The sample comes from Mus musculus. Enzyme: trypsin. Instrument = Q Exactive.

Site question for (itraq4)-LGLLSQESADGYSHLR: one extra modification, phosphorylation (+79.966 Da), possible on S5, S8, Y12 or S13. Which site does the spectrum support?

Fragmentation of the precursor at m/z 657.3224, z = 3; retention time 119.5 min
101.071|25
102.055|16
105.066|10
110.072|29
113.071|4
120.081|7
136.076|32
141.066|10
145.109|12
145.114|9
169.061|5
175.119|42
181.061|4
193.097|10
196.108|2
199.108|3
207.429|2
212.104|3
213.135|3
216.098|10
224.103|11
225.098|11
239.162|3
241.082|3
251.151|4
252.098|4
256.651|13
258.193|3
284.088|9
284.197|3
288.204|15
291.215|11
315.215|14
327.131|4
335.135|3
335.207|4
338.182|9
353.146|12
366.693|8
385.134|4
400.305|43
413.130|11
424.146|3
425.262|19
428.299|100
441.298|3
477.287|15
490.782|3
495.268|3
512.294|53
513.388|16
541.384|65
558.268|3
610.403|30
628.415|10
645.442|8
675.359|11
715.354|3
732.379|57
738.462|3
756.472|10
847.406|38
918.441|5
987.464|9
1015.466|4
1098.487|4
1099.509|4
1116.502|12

Site = S8; peptide = (itraq4)-LGLLSQES(ph)ADGYSHLR. Placement on S8 fits b5 at 628.415 and b6 at 756.472; placement on S5 does not. Placement on S8 fits y5 at 675.359, y6 at 732.379 and y7 at 847.406; placement on Y12 does not. The ions y4 at 512.294, y6 at 732.379 and y7 at 847.406 fit S8 and not S13.

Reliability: 99%
Peaks accounted for: 428.299: b3, 541.384: b4, 732.379: y6, 512.294: y4, 400.305: a3, 175.119: y1, 847.406: y7, 136.076: Y immonium, 610.403: b5-H2O, 110.072: H immonium, 101.071: Q immonium, 425.262: y3, 102.055: E immonium, 513.388: a4, 288.204: y2, 315.215: b2, 256.651: y4++, 1116.502: y10-H3PO4, 145.109: cleaved tag, 675.359: y5, 225.098: internal SH, 216.098: internal SQ, 628.415: b5, 756.472: b6, 338.182: y5++, 987.464: y9-H3PO4, 366.693: y6++, 918.441: y8, 251.151: internal HL, 715.354: y6-NH3, 258.193: b1, 495.268: y4-NH3, 738.462: b6-H2O, 213.135: y3++, 284.197: internal GLL